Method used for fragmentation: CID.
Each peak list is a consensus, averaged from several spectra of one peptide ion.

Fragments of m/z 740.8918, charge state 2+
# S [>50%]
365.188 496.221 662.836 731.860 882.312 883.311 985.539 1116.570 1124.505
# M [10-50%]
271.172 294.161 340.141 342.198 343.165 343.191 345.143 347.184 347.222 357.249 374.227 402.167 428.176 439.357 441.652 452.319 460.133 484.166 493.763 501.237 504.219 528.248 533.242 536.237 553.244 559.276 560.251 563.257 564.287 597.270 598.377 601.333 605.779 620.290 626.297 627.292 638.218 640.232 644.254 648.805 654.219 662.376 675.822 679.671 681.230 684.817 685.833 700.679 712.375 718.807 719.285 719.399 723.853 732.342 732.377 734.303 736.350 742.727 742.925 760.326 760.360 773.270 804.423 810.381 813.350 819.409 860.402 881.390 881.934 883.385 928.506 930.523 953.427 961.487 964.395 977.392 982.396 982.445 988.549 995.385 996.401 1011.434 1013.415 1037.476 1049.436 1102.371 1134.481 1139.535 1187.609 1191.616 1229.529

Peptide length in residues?
The peptide is 15 residues long.

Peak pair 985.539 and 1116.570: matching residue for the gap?
They sit 131.031 apart, and that matches methionine (M) (residue mass 131.040).

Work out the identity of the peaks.
294.161: b3 | 340.141: internal HAM | 347.184: b4-18 | 357.249: y3 | 365.188: b4 | 452.319: y4-18 | 496.221: b5 | 553.244: b6 | 598.377: y5 | 662.836: y13(2+) | 712.375: y14(2+) | 731.860: p-18(2+) | 732.377: p-17(2+) | 883.385: b10 | 928.506: y9 | 985.539: y10 | 1011.434: b11 | 1116.570: y11 | 1124.505: b12 | 1187.609: y12

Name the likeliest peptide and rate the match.
1. GVHAMGGMAAQIPIK	99%

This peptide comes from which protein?
Malate synthase, glyoxysomal (LIP, P49081), residues 333 to 347.

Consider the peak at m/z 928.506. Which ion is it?
At m/z 928.506 the ion is y9, which denotes the last 9 residues (GMAAQIPIK), charge 1+.

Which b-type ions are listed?
b3, b4, b5, b6, b10, b11 and b12.

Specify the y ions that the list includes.
y3, y5, y9, y10, y11, y12, y13 and y14.